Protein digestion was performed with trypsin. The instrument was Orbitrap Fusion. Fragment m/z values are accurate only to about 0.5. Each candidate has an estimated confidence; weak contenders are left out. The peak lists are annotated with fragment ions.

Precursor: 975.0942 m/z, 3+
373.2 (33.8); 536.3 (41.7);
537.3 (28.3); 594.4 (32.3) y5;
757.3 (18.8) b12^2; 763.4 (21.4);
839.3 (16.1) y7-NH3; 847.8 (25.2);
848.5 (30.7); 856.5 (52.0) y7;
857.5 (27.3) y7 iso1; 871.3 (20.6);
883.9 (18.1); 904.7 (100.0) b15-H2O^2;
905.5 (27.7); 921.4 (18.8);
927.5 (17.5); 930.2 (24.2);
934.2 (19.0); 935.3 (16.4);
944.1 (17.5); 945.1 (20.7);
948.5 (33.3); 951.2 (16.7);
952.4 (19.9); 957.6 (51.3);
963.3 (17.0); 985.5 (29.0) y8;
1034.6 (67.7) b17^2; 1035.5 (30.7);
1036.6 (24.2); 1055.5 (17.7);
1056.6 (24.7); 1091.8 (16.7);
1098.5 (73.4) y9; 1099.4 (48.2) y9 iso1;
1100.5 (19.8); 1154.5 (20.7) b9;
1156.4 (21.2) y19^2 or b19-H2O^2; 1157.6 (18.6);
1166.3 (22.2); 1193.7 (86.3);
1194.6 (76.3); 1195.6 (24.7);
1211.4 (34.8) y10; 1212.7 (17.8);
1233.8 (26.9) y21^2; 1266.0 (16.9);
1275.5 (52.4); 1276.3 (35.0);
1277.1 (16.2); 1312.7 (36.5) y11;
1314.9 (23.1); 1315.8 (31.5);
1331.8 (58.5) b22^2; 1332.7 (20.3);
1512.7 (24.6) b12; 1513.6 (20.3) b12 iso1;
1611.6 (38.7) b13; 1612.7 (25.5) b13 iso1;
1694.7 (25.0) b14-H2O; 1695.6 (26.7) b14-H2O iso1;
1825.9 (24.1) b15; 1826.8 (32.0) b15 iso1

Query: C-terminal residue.
Lysine, i.e. K.

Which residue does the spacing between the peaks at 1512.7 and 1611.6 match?
The observed gap, 98.9, agrees with the residue mass of valine (V), 99.1.

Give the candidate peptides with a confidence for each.
1) FFYGPDTYYDNEVTILEM[Oxidation]DGQFDK: firm